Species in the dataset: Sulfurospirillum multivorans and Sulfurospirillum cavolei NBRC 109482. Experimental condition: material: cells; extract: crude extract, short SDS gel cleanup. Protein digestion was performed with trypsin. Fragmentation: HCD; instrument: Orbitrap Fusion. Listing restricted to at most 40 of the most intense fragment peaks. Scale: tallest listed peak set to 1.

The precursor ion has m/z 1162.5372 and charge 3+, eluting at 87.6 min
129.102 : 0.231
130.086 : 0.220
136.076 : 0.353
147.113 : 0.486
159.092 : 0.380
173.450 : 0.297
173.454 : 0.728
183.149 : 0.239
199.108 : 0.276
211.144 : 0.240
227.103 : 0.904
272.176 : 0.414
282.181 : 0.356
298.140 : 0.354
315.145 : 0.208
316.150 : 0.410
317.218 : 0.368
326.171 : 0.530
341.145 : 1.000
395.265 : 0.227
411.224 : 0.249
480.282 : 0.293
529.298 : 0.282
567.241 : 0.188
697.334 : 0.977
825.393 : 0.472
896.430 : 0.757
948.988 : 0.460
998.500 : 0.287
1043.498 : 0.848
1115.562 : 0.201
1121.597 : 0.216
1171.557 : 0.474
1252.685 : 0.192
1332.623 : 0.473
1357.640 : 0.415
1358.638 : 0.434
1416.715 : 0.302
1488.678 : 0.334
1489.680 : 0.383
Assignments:
y1 +K: 147.113
y3 +GI: 317.218
y4 +Y: 480.282
y6 +GC[Carbamidomethyl]: 697.334
y7 +Q: 825.393
y8 +A: 896.430
y9 +F: 1043.498
y10 +Q: 1171.557
y11 +W: 1357.640
y12 +M: 1488.678
b2 +PL: 211.144
b3 +A: 282.181
b4 +I: 395.265
b9: 998.500
b12 +YGN: 1332.623
y1-H2O: 129.102
y1-NH3: 130.086
a2: 183.149
PE-CO internal: 199.108
PE internal: 227.103
WQ internal: 315.145
PEV internal: 326.171
NPE internal: 341.145
PENPE internal: 567.241
Imm-Y: 136.076
Imm-W: 159.092
y11 isotope: 1358.638
y12 isotope: 1489.680
Candidate peptides:
* PLAITDC[Carbamidomethyl]LNYGNPENPEVMWQFAQGC[Carbamidomethyl]YGIK 99%
Chemical formula: C155H229N39O47S3 | Calculated mass: 3484.5890 Da | Error: +0.2 ppm | Share of listed intensity explained: 75% | Protein match: Phosphoribosylformylglycinamidine synthase subunit PurL (purL, A0AA86AMW5) | Position in protein: 491-520 | Measured neutral mass: 3484.590 Da | Order taken from the database: P1-L2, T5-N9, Y10-N12, P13-V18, G25-C26, G28-I29